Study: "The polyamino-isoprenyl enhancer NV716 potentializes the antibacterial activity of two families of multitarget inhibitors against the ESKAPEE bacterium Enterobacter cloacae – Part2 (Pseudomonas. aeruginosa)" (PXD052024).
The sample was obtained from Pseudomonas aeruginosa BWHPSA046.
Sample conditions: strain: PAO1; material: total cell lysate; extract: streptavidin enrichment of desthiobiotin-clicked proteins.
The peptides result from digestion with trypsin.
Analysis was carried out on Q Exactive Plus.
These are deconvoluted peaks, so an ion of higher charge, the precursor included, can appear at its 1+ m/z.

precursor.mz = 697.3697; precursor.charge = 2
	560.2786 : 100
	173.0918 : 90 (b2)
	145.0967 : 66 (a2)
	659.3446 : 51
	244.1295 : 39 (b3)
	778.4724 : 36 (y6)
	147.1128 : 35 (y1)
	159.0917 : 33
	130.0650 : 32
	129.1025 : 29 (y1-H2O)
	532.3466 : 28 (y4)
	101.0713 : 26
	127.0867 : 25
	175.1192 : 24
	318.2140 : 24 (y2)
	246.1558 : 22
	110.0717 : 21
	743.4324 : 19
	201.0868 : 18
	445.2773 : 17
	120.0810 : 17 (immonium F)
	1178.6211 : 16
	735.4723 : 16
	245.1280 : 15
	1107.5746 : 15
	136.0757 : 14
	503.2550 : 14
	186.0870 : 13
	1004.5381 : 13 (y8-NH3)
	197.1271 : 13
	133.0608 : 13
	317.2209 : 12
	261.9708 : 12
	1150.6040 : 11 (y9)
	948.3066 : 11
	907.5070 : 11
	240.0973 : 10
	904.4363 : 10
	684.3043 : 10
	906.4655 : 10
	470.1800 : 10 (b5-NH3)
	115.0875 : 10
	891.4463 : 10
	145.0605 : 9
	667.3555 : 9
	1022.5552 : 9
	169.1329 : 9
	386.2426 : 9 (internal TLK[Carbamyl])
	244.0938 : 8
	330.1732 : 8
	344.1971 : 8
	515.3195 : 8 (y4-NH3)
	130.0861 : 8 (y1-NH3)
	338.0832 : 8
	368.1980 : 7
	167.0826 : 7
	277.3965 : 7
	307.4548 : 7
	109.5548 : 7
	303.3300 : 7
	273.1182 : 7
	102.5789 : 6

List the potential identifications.
TAAENEFVTLK[Carbamyl]K, strong